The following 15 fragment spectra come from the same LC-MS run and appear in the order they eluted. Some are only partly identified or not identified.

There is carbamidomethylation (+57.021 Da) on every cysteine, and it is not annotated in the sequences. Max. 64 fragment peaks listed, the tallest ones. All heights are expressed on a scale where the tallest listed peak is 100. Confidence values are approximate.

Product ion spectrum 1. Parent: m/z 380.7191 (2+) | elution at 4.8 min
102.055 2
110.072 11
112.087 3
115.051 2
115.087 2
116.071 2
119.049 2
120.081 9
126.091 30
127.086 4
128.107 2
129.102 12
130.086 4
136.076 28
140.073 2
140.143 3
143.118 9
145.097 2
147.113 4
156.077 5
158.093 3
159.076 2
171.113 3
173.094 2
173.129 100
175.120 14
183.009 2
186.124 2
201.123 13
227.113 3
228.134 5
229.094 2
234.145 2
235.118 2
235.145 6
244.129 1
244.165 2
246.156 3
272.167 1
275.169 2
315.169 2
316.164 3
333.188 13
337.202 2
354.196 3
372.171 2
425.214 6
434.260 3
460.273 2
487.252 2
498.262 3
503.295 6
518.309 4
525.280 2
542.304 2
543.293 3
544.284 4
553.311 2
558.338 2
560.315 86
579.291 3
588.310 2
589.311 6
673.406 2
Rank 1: SLGK(+42.01)SAR (secure)
Precursor error: -0.3 ppm
Bonds covered: 6 of 6
Organism: Streptomyces coelicolor
Neutral mass: 759.424 Da
Explained peaks:
175.120,y_1 +R
246.156,y_2 +A
333.188,y_3 +S
503.295,y_4 +K(+42.01)
560.315,y_5 +G
673.406,y_6 +L
337.202,y_6^2+
201.123,b_2 +SL
158.093,y_1-17
316.164,y_3-17
542.304,y_5-18
543.293,y_5-17
498.262,b_5-17
173.129,a_2
159.076,internal-SA
171.113,internal-LG
228.134,internal-GK(+42.01)
315.169,internal-GK(+42.01)S
112.087,R-17 immonium
126.091,K(ac)-17 immonium
143.118,K(ac) immonium

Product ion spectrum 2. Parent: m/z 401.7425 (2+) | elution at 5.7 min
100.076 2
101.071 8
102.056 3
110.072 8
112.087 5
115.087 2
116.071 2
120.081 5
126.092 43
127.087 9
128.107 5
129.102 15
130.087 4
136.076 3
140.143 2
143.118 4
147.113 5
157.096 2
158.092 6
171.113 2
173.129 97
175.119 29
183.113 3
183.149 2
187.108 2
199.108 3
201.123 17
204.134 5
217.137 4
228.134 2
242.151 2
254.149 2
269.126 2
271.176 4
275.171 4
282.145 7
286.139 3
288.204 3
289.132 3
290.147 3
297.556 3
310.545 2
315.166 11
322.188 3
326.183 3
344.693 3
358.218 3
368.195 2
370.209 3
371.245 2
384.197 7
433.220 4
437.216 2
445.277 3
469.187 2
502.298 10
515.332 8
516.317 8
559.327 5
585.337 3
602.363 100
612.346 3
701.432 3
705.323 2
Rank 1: TVSGK(+42.01)IR (probable)
Precursor error: -0.5 ppm
Bonds covered: 5 of 6
Organism: Streptomyces coelicolor
Neutral mass: 801.470 Da
Explained peaks:
175.119,y_1 +R
288.204,y_2 +I
515.332,y_4 +GK(+42.01)
602.363,y_5 +S
701.432,y_6 +V
201.123,b_2 +TV
158.092,y_1-17
271.176,y_2-17
585.337,y_5-17
183.113,b_2-18
173.129,a_2
187.108,internal-VS
228.134,internal-GK(+42.01)
315.166,internal-SGK(+42.01)
112.087,R-17 immonium
126.092,K(ac)-17 immonium
143.118,K(ac) immonium

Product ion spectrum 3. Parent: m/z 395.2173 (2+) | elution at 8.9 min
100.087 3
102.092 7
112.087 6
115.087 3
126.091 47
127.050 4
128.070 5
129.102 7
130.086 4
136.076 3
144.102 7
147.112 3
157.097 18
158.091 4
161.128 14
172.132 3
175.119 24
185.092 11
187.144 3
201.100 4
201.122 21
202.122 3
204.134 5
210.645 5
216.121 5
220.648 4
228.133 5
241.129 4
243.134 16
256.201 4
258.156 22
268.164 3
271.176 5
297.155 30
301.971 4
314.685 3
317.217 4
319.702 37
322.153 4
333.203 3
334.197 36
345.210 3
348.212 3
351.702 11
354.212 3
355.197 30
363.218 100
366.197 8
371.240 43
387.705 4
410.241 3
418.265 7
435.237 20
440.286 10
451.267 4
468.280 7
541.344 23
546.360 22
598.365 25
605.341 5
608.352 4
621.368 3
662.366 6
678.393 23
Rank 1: unidentified
Neutral mass: 788.420 Da

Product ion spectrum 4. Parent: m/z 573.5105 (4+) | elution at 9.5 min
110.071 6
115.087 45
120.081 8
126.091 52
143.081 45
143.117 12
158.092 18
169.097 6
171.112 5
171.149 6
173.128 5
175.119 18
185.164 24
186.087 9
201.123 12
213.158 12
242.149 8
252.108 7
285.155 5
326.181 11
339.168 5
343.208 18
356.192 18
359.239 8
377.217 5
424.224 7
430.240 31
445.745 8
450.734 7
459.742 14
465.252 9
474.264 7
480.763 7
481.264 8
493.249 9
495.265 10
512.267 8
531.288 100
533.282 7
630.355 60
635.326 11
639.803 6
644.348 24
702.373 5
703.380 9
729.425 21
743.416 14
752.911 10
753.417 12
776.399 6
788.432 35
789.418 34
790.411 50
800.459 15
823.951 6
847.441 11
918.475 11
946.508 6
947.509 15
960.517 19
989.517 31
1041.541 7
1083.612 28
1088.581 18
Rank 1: no reliable match
Neutral mass: 2290.013 Da

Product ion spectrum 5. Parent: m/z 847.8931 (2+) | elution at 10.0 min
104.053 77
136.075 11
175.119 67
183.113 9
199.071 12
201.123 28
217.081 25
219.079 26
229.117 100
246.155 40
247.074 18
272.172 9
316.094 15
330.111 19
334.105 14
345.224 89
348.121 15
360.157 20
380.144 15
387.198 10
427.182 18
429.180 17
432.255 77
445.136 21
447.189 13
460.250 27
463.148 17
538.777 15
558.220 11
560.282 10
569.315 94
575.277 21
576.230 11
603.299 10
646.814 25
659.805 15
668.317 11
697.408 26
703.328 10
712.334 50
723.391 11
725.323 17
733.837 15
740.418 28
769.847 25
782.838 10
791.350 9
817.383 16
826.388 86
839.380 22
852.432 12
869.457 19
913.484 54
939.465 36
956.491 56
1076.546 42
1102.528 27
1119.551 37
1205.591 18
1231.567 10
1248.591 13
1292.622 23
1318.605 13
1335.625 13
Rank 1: unknown
Neutral mass: 1693.772 Da

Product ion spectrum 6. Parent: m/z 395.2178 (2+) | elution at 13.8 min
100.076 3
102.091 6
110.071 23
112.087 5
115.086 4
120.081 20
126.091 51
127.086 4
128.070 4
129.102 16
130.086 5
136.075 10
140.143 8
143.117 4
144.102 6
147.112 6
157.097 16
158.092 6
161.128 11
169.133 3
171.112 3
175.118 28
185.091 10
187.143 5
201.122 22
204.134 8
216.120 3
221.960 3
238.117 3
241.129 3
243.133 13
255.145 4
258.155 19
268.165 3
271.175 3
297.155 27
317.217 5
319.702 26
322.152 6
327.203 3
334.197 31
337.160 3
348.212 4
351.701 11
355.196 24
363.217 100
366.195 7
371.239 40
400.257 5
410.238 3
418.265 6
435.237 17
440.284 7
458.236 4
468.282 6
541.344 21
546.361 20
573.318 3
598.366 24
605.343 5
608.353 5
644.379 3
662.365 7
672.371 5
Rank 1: ISGPLM(+15.99)R (outside chance)
Neutral mass: 788.421 Da
Explained peaks:
175.118,y_1 +R
322.152,y_2 +M(+15.99)
435.237,y_3 +L
201.122,b_2 +IS
355.196,b_4 +GP
468.282,b_5 +L
158.092,y_1-17
258.155,y_2-64
371.239,y_3-64
327.203,a_4
440.284,a_5
363.217,precursor-64^2+
112.087,R-17 immonium

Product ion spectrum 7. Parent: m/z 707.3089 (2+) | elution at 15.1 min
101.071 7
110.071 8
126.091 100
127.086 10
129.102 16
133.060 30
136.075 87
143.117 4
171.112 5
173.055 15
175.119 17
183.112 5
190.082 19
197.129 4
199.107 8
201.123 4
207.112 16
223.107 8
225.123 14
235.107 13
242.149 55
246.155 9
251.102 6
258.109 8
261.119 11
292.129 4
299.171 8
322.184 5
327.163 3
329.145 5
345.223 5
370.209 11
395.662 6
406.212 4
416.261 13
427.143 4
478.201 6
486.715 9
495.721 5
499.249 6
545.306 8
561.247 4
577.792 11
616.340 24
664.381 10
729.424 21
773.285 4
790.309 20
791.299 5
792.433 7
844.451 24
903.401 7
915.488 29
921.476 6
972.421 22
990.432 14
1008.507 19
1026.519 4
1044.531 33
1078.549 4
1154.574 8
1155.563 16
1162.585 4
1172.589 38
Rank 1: no reliable match
Neutral mass: 1412.603 Da

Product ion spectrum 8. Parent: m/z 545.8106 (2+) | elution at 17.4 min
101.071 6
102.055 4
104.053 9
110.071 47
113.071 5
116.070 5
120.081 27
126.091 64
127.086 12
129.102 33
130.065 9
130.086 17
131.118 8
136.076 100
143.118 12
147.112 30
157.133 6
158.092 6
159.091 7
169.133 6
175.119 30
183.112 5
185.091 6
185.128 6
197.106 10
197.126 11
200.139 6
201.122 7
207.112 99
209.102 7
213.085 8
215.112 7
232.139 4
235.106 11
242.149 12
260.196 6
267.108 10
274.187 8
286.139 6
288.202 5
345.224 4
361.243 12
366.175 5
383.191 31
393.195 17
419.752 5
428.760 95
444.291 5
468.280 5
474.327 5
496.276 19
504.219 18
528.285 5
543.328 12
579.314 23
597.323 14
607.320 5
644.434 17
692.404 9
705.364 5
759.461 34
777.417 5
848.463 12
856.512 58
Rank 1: AYPDK(+42.01)ITIK (secure)
Precursor error: -0.3 ppm
Bonds covered: 7 of 8
Organism: Streptomyces coelicolor
Neutral mass: 1089.607 Da
Explained peaks:
147.112,y_1 +K
260.196,y_2 +I
361.243,y_3 +T
474.327,y_4 +I
644.434,y_5 +K(+42.01)
759.461,y_6 +D
856.512,y_7 +P
428.760,y_7^2+
235.106,b_2 +AY
129.102,y_1-18
130.086,y_1-17
419.752,y_7-18^2+
207.112,a_2
185.091,internal-PD-28
213.085,internal-PD
286.139,internal-DK(+42.01)
383.191,internal-PDK(+42.01)
496.276,internal-PDK(+42.01)I
597.323,internal-PDK(+42.01)IT
126.091,K(ac)-17 immonium
136.076,Y immonium
143.118,K(ac) immonium

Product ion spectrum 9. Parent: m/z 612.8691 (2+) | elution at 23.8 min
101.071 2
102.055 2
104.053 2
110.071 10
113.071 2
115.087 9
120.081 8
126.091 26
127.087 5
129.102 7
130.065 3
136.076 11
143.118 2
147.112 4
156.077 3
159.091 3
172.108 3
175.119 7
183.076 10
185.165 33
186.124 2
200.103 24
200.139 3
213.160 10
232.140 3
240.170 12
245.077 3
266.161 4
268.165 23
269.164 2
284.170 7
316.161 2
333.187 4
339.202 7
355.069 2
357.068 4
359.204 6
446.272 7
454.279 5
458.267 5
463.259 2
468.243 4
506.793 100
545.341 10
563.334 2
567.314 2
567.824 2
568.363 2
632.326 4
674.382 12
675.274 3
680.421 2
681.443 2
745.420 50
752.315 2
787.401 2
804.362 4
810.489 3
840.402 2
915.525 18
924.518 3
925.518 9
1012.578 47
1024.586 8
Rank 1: VLPK(+42.01)AEVLTGR (secure)
Precursor error: -0.1 ppm
Bonds covered: 10 of 10
Organism: Streptomyces coelicolor
Neutral mass: 1223.724 Da
Explained peaks:
175.119,y_1 +R
232.140,y_2 +G
333.187,y_3 +T
446.272,y_4 +L
545.341,y_5 +V
674.382,y_6 +E
745.420,y_7 +A
915.525,y_8 +K(+42.01)
458.267,y_8^2+
1012.578,y_9 +P
506.793,y_9^2+
563.334,y_10^2+ +L
213.160,b_2 +VL
316.161,y_3-17
185.165,a_2
240.170,internal-PK(+42.01)-28
268.165,internal-PK(+42.01)
339.202,internal-PK(+42.01)A
468.243,internal-PK(+42.01)AE
567.314,internal-PK(+42.01)AEV
102.055,E immonium
126.091,K(ac)-17 immonium
143.118,K(ac) immonium

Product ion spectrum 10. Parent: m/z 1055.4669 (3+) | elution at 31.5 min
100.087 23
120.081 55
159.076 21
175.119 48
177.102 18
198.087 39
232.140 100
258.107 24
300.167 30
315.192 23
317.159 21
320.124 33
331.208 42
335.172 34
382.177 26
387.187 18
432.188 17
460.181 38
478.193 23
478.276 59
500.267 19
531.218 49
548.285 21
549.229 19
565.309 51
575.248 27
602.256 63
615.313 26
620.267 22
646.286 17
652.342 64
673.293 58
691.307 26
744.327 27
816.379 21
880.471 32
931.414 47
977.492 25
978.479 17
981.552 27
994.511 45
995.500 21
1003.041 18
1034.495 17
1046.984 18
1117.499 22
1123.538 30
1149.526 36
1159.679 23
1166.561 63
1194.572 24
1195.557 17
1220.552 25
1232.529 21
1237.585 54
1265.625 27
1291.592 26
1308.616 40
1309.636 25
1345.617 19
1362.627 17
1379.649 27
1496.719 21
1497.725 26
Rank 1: no confident match
Neutral mass: 3163.379 Da

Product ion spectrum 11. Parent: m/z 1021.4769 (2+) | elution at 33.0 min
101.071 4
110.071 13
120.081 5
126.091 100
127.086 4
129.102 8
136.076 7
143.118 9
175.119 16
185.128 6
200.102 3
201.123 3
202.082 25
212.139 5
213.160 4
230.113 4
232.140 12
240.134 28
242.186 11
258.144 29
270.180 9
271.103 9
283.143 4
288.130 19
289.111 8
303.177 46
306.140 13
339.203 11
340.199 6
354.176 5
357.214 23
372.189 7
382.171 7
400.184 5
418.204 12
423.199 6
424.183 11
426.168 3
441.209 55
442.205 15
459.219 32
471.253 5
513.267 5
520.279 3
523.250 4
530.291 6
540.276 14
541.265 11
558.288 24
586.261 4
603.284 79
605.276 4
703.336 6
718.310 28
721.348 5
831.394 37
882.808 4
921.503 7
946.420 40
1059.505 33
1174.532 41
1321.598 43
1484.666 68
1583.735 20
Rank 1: SNSK(+42.01)VYFDIDIDGQDAGR (secure)
Precursor error: +0.2 ppm
Bonds covered: 15 of 17
Organism: Streptomyces coelicolor
Neutral mass: 2040.939 Da
Explained peaks:
175.119,y_1 +R
232.140,y_2 +G
303.177,y_3 +A
418.204,y_4 +D
603.284,y_6 +GQ
718.310,y_7 +D
831.394,y_8 +I
946.420,y_9 +D
1059.505,y_10 +I
1174.532,y_11 +D
1321.598,y_12 +F
1484.666,y_13 +Y
1583.735,y_14 +V
202.082,b_2 +SN
289.111,b_3 +S
459.219,b_4 +K(+42.01)
558.288,b_5 +V
721.348,b_6 +Y
586.261,y_6-17
271.103,b_3-18
441.209,b_4-18
540.276,b_5-18
541.265,b_5-17
703.336,b_6-18
530.291,a_5
240.134,internal-SK(+42.01)-18
242.186,internal-K(+42.01)V-28
258.144,internal-SK(+42.01)
270.180,internal-K(+42.01)V
339.203,internal-SK(+42.01)V-18
354.176,internal-NSK(+42.01)-18
357.214,internal-SK(+42.01)V
372.189,internal-NSK(+42.01)
426.168,internal-YFD
471.253,internal-NSK(+42.01)V
520.279,internal-SK(+42.01)VY
101.071,Q immonium
120.081,F immonium
126.091,K(ac)-17 immonium
136.076,Y immonium
143.118,K(ac) immonium

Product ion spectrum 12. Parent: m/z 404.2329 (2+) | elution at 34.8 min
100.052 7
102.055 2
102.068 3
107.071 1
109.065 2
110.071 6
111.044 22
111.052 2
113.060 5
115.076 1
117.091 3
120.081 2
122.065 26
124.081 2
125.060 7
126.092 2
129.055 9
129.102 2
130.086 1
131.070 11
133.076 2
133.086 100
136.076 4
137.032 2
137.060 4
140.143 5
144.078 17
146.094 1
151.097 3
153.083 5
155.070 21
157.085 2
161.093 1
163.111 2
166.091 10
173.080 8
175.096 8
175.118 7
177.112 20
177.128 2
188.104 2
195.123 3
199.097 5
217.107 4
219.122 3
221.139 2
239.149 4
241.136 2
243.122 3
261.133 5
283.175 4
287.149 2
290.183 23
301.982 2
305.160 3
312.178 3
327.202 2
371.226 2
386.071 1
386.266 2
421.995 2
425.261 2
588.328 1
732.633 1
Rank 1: unassigned
Neutral mass: 806.451 Da

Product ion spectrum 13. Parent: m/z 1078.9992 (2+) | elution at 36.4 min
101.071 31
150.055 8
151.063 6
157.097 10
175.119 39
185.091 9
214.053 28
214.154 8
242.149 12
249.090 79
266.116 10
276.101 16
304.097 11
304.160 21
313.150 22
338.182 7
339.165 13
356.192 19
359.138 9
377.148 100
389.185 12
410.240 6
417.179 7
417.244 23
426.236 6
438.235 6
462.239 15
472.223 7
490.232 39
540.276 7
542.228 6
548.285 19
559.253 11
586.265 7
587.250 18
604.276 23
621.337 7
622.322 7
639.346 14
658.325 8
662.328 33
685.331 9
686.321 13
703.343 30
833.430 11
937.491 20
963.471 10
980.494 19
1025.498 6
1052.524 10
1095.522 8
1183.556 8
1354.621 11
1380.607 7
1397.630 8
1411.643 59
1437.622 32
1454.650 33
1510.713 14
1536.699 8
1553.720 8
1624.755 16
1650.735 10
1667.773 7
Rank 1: unassigned
Neutral mass: 2155.984 Da

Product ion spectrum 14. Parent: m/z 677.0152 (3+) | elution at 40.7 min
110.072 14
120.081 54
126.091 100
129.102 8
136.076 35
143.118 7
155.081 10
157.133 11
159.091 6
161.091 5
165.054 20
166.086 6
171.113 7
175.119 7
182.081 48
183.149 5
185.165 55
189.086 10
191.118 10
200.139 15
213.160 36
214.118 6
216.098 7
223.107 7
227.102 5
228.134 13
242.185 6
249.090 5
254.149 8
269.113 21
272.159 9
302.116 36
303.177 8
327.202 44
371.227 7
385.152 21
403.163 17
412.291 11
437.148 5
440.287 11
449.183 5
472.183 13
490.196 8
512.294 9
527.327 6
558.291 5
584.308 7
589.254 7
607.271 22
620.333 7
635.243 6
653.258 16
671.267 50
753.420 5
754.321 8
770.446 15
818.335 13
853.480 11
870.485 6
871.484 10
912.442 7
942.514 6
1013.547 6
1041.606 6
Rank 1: unknown
Neutral mass: 2028.024 Da

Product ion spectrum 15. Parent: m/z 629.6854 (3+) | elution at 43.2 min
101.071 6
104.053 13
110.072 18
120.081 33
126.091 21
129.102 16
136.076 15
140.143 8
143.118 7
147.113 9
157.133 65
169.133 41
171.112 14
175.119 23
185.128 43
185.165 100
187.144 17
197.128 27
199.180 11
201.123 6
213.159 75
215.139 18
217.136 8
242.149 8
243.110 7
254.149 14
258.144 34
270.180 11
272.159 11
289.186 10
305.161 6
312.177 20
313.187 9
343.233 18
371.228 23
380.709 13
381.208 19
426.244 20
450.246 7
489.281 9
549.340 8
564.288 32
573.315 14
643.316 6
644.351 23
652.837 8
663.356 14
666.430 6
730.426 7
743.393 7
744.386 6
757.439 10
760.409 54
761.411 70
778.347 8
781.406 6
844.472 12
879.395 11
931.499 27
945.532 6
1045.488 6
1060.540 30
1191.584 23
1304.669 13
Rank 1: VLITGVLMESSIAFHAAK (secure)
Precursor error: +0.4 ppm
Bonds covered: 13 of 17
Organism: Streptomyces coelicolor
Neutral mass: 1886.034 Da
Explained peaks:
147.113,y_1 +K
289.186,y_3 +AA
426.244,y_4 +H
573.315,y_5 +F
644.351,y_6 +A
757.439,y_7 +I
844.472,y_8 +S
931.499,y_9 +S
1060.540,y_10 +E
1191.584,y_11 +M
1304.669,y_12 +L
652.837,y_12^2+
781.406,y_15^2+ +TGV
213.159,b_2 +VL
129.102,y_1-18
201.123,y_2-17
272.159,y_3-17
185.165,a_2
258.144,internal-TGV
270.180,internal-GVL
371.228,internal-ITGV
104.053,M immonium
110.072,H immonium
120.081,F immonium

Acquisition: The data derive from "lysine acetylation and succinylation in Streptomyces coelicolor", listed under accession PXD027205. organism=Streptomyces coelicolor. Mycelium from TSB with 50 mM glucose was lysed in urea buffer with deacetylase inhibitors, TCA-precipitated and trypsin-digested. Acetyl- or succinyl-lysine peptides were enriched with antibody beads and run by nanoLC-MS/MS, data-dependent top 20, on a Q Exactive Orbitrap. Recorded for this sample: strain: M145; material: mycelium cells; medium: TSB with 50 mM glucose; time: log phase, 2 days. Proteins were digested with trypsin. The measurements used Q Exactive HF-X as the mass spectrometer and HCD for fragmentation.